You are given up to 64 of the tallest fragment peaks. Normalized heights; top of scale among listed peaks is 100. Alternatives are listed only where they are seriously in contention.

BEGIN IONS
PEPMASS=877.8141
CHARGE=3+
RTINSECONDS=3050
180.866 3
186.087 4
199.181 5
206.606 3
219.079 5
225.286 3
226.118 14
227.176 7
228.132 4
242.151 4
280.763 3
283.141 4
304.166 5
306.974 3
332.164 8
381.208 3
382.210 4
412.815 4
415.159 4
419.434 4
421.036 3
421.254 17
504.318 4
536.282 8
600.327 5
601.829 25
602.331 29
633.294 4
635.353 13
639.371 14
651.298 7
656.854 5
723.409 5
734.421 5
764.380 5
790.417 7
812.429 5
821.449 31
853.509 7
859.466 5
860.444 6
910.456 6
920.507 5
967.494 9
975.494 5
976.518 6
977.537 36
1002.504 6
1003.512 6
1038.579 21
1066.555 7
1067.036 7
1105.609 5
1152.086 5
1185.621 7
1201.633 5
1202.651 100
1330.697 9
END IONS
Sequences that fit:
1. LLDPSITLGQYVQPQGVSVVDFVR picked at isotope +1	90%
Modifications: none | Molecular formula: C120H192N30O36 | Theoretical neutral mass: 2629.4116 Da | Explained intensity: 70% | Cleavages seen: 15 of 23 | Neutral mass: 2630.420 Da (M+1 peak) | Order not fixed by the main ion series: D3-I6, T7-L8, G9-Q10, F22-R24
Assigned peaks: 186.087 = internal GQ, 199.181 = a(2), 226.118 = internal QP, 227.176 = b(2), 228.132 = internal VQ, 283.141 = internal PQG, 382.210 = internal PQGV, 421.254 = y(3), 536.282 = y(4), 601.829 = y(11)++, 602.331 = y(11)++ 13C, 635.353 = y(5), 639.371 = b(6), 656.854 = y(12)-H2O++, 734.421 = y(6), 821.449 = y(7), 853.509 = b(8), 920.507 = y(8), 977.537 = y(9), 1038.579 = b(10), 1105.609 = y(10), 1185.621 = y(11)-NH3, 1201.633 = b(11), 1202.651 = y(11), 1330.697 = y(12)

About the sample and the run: The biological source of the sample is Homo sapiens. Sample conditions: run type: fraction series; strain: MHCC97H; material: cells; health: hepatocellular carcinoma; method: Q Exactive, data-dependent LC-MS/MS; fraction: fraction 17. Fragmentation was carried out by HCD.